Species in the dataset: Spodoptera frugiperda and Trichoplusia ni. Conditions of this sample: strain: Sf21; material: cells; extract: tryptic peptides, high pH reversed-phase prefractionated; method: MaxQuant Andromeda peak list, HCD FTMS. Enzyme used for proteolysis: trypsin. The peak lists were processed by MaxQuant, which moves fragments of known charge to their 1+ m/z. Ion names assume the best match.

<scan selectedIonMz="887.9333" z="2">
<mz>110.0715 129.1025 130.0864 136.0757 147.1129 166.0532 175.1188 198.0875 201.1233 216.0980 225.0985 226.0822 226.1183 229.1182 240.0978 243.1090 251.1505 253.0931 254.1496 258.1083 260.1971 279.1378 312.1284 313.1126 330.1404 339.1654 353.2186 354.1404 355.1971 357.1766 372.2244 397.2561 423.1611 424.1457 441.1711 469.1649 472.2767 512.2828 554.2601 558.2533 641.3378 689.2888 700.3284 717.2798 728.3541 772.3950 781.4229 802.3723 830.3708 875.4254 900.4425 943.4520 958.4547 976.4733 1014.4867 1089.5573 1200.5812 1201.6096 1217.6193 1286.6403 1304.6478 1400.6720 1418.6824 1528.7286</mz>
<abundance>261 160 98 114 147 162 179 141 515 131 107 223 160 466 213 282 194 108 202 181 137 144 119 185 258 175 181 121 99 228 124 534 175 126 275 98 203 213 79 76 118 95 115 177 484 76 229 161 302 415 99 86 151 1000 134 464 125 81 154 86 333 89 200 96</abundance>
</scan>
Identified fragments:
147.1129  y1 +K
260.1971  y2 +L
397.2561  y3 +H
512.2828  y4 +D
728.3541  y6 +SE
875.4254  y7 +F
976.4733  y8 +T
1089.5573  y9 +I
1217.6193  y10 +Q
1304.6478  y11 +S
1418.6824  y12 +N
229.1182  b2 +VE
357.1766  b3 +Q
558.2533  b5 +NS
900.4425  b8 +QIT
129.1025  y1-H2O
130.0864  y1-NH3
958.4547  y8-H2O
1200.5812  y10-NH3
1286.6403  y11-H2O
1400.6720  y12-H2O
1528.7286  y13-H2O
339.1654  b3-H2O
201.1233  a2
198.0875  int SQ-H2O
216.0980  int SQ
225.0985  int DH-CO
240.0978  int EQ-H2O
243.1090  int QN
251.1505  int HL
253.0931  int DH
258.1083  int EQ
312.1284  int QNS-H2O
330.1404  int QNS
469.1649  int SEDH
110.0715  immonium H
Putative peptide: VEQNSQITFSEDHLK
Certainty: 0.99
Elemental formula: C76H119N21O28 | Precursor mass error: -0.7 ppm | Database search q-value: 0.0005 | Organism: Spodoptera frugiperda | Measured neutral mass: 1773.852 Da